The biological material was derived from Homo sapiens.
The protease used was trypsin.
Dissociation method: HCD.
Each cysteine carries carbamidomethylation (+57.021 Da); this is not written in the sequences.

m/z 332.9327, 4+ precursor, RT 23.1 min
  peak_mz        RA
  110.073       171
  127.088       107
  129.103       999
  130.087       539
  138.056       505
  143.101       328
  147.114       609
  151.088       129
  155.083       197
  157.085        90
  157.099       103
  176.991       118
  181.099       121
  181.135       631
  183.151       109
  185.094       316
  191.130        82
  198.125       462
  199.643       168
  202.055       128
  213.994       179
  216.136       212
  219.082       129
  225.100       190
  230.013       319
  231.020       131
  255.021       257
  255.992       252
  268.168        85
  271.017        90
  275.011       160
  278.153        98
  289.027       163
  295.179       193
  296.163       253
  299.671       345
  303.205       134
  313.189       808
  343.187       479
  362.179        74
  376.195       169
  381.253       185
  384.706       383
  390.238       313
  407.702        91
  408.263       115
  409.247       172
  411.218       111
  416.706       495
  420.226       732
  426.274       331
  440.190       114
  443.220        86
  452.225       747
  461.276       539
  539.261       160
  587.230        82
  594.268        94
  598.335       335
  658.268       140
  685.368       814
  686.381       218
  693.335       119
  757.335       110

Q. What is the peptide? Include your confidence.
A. KSPLAM[Oxidation]SHASGVK - high

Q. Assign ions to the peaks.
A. 129.103 [y1-H2O], 685.368 [y7], 313.189 [b3], 452.225 [y9++], 420.226 [y9-CH4SO++], 147.114 [y1], 130.087 [y1-NH3], 461.276 [y5], 416.706 [y8++], 343.187 [y7++], 198.125 [b2-H2O], 384.706 [y8-CH4SO++], 299.671 [y6++], 598.335 [y6], 426.274 [b4], 185.094 [internal SP], 390.238 [y4], 296.163 [b3-NH3], 216.136 [b2], 295.179 [b3-H2O], 225.100 [internal SH], 409.247 [b4-NH3], 110.073 [immonium H], 303.205 [y3], 219.082 [internal AM[Oxidation]], 408.263 [b4-H2O], 157.099 [b3++], 407.702 [y8-H2O++], 443.220 [y9-H2O++]

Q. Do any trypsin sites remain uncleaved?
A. Missed after K1; count 1.